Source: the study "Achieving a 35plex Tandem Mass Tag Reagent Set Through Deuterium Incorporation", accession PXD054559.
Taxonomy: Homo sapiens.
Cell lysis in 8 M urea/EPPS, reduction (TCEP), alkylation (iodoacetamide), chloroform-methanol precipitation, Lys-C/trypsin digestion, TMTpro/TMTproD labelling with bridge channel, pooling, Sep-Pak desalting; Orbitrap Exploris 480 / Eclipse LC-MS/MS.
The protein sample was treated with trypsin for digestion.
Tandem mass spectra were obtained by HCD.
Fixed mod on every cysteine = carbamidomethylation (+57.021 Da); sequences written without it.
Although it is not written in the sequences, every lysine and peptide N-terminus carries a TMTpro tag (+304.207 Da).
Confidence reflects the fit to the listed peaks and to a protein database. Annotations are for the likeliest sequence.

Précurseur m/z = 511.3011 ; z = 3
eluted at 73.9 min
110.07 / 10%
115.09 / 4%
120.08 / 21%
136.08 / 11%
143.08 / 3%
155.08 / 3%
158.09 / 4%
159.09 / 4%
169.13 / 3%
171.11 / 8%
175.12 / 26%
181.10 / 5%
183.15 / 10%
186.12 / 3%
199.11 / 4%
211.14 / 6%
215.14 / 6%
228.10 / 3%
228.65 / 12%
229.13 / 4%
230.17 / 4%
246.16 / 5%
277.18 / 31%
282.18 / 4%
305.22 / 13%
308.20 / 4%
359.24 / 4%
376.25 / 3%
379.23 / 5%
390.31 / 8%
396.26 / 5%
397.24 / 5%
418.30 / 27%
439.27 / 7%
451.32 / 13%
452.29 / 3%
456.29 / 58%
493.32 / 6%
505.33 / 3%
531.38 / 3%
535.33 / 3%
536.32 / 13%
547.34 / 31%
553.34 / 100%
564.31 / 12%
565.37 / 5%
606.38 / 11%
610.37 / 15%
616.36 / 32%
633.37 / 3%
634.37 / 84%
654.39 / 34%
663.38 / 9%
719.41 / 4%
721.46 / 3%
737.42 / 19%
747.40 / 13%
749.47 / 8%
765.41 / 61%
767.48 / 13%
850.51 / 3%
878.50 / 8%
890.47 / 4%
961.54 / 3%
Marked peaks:
| m/z | ion |
|---|---|
| 175.12 | y1 |
| 246.16 | y2 |
| 359.24 | y3 |
| 456.29 | y4 |
| 228.65 | y4^2+ |
| 553.34 | y5 |
| 277.18 | y5^2+ |
| 654.39 | y6 |
| 767.48 | y7 |
| 418.30 | b1 |
| 547.34 | b2 |
| 634.37 | b3 |
| 765.41 | b4 |
| 878.50 | b5 |
| 158.09 | y1-NH3 |
| 229.13 | y2-NH3 |
| 439.27 | y4-NH3 |
| 536.32 | y5-NH3 |
| 749.47 | y7-H2O |
| 616.36 | b3-H2O |
| 747.40 | b4-H2O |
| 961.54 | b6-H2O |
| 390.31 | a1 |
| 606.38 | a3 |
| 737.42 | a4 |
| 850.51 | a5 |
| 171.11 | int(TP-CO) |
| 181.10 | int(TP-H2O) |
| 183.15 | int(PI-CO) |
| 199.11 | int(TP) |
| 211.14 | int(PI) |
| 215.14 | int(LT) |
| 282.18 | int(PIA) |
| 308.20 | int(PPI) |
| 379.23 | int(PPIA) |
| 305.22 | tag ion |
Assignment: LESMLTPPIAR
Match probability: 0.99
Molecular formula: C62[13C]7H119N15[15N]2O19S; Monoisotopic mass: 1530.8764 Da; Source protein: Fanconi anemia group D2 protein (FANCD2, Q9BXW9); Protein's organism: Homo sapiens; Observed mass: 1530.881 Da